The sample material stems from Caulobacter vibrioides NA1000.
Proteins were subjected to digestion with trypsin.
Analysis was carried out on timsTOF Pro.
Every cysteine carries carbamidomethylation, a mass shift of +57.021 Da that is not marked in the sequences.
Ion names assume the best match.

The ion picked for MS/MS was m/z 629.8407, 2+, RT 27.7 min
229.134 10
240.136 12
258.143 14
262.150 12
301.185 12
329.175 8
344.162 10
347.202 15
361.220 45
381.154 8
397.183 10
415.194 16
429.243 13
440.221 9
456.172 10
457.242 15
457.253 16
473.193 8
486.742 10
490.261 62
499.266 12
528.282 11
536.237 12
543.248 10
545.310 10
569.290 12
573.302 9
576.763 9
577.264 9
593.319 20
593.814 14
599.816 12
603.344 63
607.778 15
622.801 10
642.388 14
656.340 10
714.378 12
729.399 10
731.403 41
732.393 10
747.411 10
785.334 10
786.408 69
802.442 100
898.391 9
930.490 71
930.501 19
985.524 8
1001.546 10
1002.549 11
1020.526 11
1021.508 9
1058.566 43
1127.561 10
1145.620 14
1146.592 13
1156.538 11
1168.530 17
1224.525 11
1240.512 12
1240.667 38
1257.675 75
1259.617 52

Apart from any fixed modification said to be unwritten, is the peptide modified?
Modifications to report: none.

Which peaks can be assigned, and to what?
240.136 is b3-H2O, 258.143 is b3, 262.150 is y2, 361.220 is y3, 429.243 is a5, 440.221 is b5-NH3, 457.242 is b5, 490.261 is y4, 528.282 is b6, 573.302 is y11++, 603.344 is y5, 656.340 is b7, 714.378 is y6-NH3, 731.403 is y6, 802.442 is y7, 930.501 is y8, 1001.546 is y9, 1002.549 is y9 13C, 1058.566 is y10, 1127.561 is y11-H2O

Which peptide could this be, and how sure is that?
LSGAQAQLEVSR
Confidence in the match: 0.99

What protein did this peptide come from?
Type I secretion outer membrane protein rsaFb (rsaFb, A0A0H3C7S5), residues 201 to 212.